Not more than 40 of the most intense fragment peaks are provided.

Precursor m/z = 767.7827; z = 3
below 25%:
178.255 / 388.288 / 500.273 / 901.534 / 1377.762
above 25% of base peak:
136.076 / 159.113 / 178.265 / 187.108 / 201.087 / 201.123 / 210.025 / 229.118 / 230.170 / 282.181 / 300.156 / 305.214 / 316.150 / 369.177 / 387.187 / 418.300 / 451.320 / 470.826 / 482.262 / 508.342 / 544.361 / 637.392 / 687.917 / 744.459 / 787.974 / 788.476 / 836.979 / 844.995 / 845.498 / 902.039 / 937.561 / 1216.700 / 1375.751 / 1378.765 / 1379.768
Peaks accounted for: 451.320: y1, 508.342: y2, 470.826: y3^2+, 544.361: y4^2+, 637.392: y6^2+, 687.917: y7^2+, 744.459: y8^2+, 787.974: y9^2+, 844.995: y10^2+, 901.534: y11^2+, 201.123: b2, 500.273: b5, 282.181: b3-H2O, 482.262: b5-H2O, 159.113: SV-CO internal, 187.108: SV internal, 201.087: EA internal, 229.118: VE internal, 300.156: VEA internal, 316.150: SVE internal, 387.187: SVEA internal, 305.214: whole tag, 788.476: y9^2+ 13C, 845.498: y10^2+ 13C, 902.039: y11^2+ 13C
Potential peptides:
* LSVEALNSLTGEFK(+304.21)GK(+304.21) - 99%
Mods: a TMTpro tag on K14 and a TMTpro tag on K16 | Calculated mass: 2300.3237 Da | Protein match: Creatine kinase M-type (Ckm, P07310) | Residues: 157-172 | Protein's organism: Mus musculus | Precursor neutral mass: 2300.326 Da

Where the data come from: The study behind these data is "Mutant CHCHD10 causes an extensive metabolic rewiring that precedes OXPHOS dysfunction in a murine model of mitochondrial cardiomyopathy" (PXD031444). The sample is from Mus musculus. The sample: material: heart. Proteins were subjected to digestion with trypsin. Fragmentation by HCD; spectra measured on Orbitrap Fusion Lumos.